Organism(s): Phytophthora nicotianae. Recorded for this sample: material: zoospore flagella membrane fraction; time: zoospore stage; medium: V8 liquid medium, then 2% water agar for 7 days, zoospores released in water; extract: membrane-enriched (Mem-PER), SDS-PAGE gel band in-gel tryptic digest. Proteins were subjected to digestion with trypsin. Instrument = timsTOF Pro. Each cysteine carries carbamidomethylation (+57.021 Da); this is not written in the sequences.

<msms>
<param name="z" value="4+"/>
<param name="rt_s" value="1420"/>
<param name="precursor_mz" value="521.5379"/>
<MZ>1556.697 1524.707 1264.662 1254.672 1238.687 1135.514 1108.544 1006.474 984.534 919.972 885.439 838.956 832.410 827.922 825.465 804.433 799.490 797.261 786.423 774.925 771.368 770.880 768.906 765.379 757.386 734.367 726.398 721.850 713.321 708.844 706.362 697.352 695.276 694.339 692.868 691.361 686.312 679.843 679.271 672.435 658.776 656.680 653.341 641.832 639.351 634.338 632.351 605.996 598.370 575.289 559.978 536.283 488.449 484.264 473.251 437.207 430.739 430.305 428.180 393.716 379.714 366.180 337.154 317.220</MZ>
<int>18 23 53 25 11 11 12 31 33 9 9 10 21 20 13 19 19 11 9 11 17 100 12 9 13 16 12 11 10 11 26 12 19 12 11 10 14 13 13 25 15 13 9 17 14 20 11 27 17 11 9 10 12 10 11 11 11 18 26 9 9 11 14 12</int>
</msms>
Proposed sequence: VAVHEPTLHPNSEELIIGK (very strong)
Molecular formula: C93H151N25O29 | Monoisotopic mass: 2082.1110 Da | Source protein: GTP binding protein (AM587_10006768, W2KS89) | Organism: Phytophthora nicotianae | Measured neutral mass: 2082.122 Da
What each peak is:
y(3) 317.220
internal-VHE 366.180
internal-PNSE 428.180
y(4) 430.305
y(13)^3 484.264
b(5) 536.283
b(12)^2 641.832
y(6) 672.435
b(13)-18^2 697.352
b(13)^2 706.362
b(14)^2 770.880
y(15)^2 838.956
b(9) 984.534
b(12)-18 1264.662